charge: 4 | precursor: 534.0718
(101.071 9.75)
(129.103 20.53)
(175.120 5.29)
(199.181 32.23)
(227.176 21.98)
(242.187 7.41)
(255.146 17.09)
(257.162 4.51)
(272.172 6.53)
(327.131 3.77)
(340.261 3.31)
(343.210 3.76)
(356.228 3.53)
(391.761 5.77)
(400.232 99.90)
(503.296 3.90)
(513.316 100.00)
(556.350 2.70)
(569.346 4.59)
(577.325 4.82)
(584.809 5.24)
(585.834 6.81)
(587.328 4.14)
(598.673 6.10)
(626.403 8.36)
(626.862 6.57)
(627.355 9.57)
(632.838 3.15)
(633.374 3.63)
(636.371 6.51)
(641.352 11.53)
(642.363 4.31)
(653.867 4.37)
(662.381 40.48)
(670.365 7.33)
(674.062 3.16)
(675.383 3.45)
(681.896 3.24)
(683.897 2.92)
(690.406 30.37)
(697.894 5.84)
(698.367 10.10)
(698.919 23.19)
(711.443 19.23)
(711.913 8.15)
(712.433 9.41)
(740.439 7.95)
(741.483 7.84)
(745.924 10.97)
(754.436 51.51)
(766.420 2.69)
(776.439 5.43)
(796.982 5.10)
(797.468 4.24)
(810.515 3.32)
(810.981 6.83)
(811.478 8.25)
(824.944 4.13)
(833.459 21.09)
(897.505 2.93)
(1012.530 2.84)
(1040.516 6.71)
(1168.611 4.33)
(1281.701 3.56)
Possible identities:
  LLLKNEVADRLNQILGAPR [0.99]
Calculated monoisotopic mass: 2132.2430 Da
Error: +7.1 ppm
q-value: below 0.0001
Precursor neutral mass: 2132.258 Da
Stretches of unproven order: R10-N12
Assigned peaks: 101.071 Imm-Q | 175.120 y1 | 199.181 a2 | 227.176 b2 | 242.187 LK internal | 255.146 y2-NH3 | 257.162 y5++ | 272.172 y2 | 340.261 b3 | 343.210 y3 | 356.228 b6++ | 400.232 y4 | 503.296 b13+++ | 513.316 y5 | 569.346 y10++ | 598.673 y16+++ | 626.403 y6 | 626.862 y11++ | 636.371 y17+++ | 653.867 y12-NH3++ | 662.381 y12++ | 674.062 y18+++ | 681.896 b12-NH3++ | 690.406 b12++ | 711.443 b6 | 711.913 y13++ | 745.924 b13-NH3++ | 754.436 b13++ | 776.439 y14++ | 810.515 b7 | 810.981 b14++ | 811.478 b14++ iso1 | 824.944 y15-NH3++ | 833.459 y15++ | 897.505 y16++

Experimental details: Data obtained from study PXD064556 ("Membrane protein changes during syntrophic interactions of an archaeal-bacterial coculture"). Species listed for the study: Nitratidesulfovibrio vulgaris str. Hildenborough and Methanococcus maripaludis S2. Sample conditions: material: whole cells; medium: CCMA medium, anaerobic, 37 °C; time: stationary phase. Peptides were generated by digestion with trypsin. The spectra come from Orbitrap Exploris 480, and fragmentation was by HCD.